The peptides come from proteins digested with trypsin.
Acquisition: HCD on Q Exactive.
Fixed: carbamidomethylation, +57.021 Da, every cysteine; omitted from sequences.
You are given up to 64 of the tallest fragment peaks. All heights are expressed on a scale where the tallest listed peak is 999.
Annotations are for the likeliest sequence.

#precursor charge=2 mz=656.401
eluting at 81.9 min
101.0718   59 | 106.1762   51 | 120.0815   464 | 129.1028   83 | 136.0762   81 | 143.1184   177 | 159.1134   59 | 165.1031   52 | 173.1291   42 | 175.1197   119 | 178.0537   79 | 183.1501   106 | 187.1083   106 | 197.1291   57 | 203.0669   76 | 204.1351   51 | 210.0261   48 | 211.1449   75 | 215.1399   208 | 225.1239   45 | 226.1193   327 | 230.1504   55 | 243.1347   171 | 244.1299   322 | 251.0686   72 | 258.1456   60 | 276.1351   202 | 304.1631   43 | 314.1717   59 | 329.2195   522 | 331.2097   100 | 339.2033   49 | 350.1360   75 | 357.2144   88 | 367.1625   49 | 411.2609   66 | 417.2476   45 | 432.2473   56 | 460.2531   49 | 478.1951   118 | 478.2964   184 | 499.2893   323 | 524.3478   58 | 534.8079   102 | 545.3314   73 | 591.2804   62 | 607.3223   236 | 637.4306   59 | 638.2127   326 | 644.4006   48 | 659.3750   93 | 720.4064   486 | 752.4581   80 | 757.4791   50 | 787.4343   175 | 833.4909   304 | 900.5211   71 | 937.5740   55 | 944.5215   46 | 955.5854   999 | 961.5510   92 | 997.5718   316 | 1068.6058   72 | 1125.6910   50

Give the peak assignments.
{"y9": 955.5854, "a4": 329.2195, "b3-18": 226.1193, "b3": 244.1299, "y9^2": 478.2964, "b2": 187.1083, "b4": 357.2144, "y1-18": 129.1028, "y5": 545.3314, "int(PTLV)": 411.2609, "int(SGI)": 258.1456, "a2": 159.1134, "int(PTLVLL)": 637.4306, "int(PTLVL)": 524.3478, "y4": 432.2473, "y9-18": 937.5740, "y2": 204.1351, "y11": 1125.6910, "y7": 757.4791, "b4-18": 339.2033, "y6": 644.4006}

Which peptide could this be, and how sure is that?
VSGIPTLVLLDGK - 0.99

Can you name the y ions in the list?
y2, y4, y5, y6, y7, y9 and y11.

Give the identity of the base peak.
Identity of m/z 955.5854: y9 - the last 9 residues (PTLVLLDGK), charge 1+.

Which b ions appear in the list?
b2, b3 and b4.